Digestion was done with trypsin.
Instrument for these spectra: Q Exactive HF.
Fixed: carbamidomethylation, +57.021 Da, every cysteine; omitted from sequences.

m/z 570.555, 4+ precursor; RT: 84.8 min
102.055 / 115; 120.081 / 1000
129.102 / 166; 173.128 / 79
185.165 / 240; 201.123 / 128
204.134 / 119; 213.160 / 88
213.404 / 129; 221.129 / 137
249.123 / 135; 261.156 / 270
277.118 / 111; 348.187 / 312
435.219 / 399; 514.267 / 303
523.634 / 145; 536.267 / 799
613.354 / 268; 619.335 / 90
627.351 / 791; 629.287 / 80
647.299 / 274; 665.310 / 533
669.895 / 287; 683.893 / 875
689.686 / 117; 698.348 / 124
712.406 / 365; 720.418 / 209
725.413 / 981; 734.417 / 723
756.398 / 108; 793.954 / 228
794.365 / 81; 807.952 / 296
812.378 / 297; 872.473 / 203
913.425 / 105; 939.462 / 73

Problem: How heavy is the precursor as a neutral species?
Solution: 2278.191 Da [(m/z − 1.00728) × 4].

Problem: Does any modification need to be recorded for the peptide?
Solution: No modification to report.

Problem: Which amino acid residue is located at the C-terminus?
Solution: Lysine [K].

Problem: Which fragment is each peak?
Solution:
204.134,y2 +GK
261.156,y3 +G
348.187,y4 +S
435.219,y5 +S
536.267,y6 +T
665.310,y7 +E
812.378,y8 +F
913.425,y9 +T
689.686,y19^3
213.160,b2 +VL
756.398,b7
514.267,b9^2 +RD
627.351,b11^2 +LI
683.893,b12^2 +L
734.417,b13^2 +T
807.952,b14^2 +F
872.473,b15^2 +E
129.102,y1-18
647.299,y7-18
794.365,y8-18
725.413,b13-18^2
185.165,a2
221.129,internal TF-28
249.123,internal TF
277.118,internal FE
102.055,E immonium
120.081,F immonium

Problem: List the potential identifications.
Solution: VLTGRNDRDLILTFETSSGGK [firm]